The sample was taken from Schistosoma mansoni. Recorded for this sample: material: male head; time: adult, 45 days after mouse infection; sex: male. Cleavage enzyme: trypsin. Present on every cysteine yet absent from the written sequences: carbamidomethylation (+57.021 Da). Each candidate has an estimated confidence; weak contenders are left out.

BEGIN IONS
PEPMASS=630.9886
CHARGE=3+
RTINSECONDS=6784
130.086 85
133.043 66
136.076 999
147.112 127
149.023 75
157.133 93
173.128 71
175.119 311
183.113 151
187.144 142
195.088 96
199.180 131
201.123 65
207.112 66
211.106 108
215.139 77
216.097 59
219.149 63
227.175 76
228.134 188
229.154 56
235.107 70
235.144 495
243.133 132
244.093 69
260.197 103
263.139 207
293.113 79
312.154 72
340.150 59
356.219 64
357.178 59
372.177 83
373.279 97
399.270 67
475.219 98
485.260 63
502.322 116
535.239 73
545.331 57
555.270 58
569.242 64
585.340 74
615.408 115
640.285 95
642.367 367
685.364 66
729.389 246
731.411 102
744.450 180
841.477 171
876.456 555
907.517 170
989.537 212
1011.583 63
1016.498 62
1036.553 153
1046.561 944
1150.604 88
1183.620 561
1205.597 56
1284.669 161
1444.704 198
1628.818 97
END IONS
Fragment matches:
175.119	y1 +R
585.340	y5
729.389	y7 +SG
876.456	y8 +F
989.537	y9 +I
1046.561	y10 +G
1183.620	y11 +H
1284.669	y12 +T
1444.704	y13 +C
1628.818	y15 +AI
263.139	b2 +VY
235.144	a2
195.088	internal HG
207.112	internal YA-28
215.139	internal LE-28
235.107	internal YA
243.133	internal LE
133.043	Imm-C(cam)
136.076	Imm-Y
Ranked matches: {"VYAICTHGIFSGPALER": "99%"}
Precursor error: -1.0 ppm; Matched intensity: 56%; Backbone bonds with an ion: 10 of 16; Protein: ribose-phosphate diphosphokinase (G4VE33); Neutral mass: 1889.944 Da